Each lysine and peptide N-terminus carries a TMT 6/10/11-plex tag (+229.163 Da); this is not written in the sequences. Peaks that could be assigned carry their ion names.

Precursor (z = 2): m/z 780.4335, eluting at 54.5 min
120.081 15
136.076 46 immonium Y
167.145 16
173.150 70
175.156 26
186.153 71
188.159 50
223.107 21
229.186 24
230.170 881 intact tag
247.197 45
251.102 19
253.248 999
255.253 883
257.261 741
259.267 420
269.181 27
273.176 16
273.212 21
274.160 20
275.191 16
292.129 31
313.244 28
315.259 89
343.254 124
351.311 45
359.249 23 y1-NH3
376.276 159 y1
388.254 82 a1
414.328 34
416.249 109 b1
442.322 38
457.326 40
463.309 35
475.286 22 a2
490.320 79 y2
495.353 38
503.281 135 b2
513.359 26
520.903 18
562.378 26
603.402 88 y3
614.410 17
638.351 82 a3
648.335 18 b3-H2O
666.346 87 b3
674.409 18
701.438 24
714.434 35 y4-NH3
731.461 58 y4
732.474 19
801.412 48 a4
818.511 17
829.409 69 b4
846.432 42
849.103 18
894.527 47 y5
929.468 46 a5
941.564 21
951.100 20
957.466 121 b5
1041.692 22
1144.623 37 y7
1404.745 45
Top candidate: WSYYQINK
Confidence: 0.99
Modified residues: only the fixed ones; Calculated monoisotopic mass: 1558.8550 Da; Error: -1.6 ppm; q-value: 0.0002; Source protein: Nudix hydrolase 3 (KIW84_040839, A0A9D4X8K8); Neutral mass: 1558.852 Da; Residues whose order the peaks leave open: none

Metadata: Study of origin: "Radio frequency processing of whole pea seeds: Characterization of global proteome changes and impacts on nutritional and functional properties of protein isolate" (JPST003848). The specimen is from Lathyrus oleraceus subsp. oleraceus. Protein isolate from pea seeds, TMT labelling, fractionation into 8 fractions per plex, LC-MS/MS on Q Exactive. Conditions of this sample: material: seed protein isolate. Protein cleavage by trypsin. The mass spectrometer used for acquisition was Q Exactive.